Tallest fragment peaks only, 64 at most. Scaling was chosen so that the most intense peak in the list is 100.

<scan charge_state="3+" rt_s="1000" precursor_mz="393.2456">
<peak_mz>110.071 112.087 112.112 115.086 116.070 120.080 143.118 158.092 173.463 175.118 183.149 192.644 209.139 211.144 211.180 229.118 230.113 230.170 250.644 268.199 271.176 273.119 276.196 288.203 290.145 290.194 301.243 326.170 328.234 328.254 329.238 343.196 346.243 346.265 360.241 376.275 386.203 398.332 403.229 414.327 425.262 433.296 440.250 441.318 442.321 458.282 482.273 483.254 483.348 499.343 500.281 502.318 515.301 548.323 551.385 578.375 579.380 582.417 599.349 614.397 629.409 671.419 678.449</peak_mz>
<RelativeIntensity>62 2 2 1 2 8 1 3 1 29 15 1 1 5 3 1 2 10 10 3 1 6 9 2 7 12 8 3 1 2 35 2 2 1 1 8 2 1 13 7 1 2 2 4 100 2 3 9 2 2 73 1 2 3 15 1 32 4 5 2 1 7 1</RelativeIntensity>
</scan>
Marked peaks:
175.118: y1 +R
290.145: y2 +D
403.229: y3 +I
500.281: y4 +P
250.644: y4^2
599.349: y5 +V
329.238: b1 +[+229.1629]-V
442.321: b2 +L
579.380: b3 +H
290.194: b3^2
678.449: b4 +V
158.092: y1-NH3
273.119: y2-NH3
386.203: y3-NH3
482.273: y4-H2O
483.254: y4-NH3
301.243: a1
414.327: a2
551.385: a3
183.149: PI-CO internal
211.144: PI internal
229.118: ID internal
326.170: PID internal
110.071: Imm-H
112.087: Imm-R-NH3
230.170: whole tag
Possible peptides: {"[+229.1629]-VLHVPIDR": "99%"}
PTMs: a TMT 6/10/11-plex tag on the N-terminus
Elemental formula: C51[13C]4H93N14[15N]O13
Theoretical neutral mass: 1176.7182 Da
Backbone bonds with an ion: 7 of 7
Source protein: Mitochondrial protein import protein mas5-like protein (CTHT_0067190, G0SGQ5)

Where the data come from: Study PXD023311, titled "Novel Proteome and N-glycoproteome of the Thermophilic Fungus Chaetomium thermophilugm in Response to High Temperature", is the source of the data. The origin of the sample is Thermochaetoides thermophila. Recorded for this sample: strain: CGMCC 3.17990; material: mycelium; medium: CCM medium; time: 3 days growth; temperature: 30, 50 and 55 °C mixed in one TMT set; fraction: 12. Proteins were proteolysed with trypsin. Recorded with HCD fragmentation (instrument: Q Exactive Plus).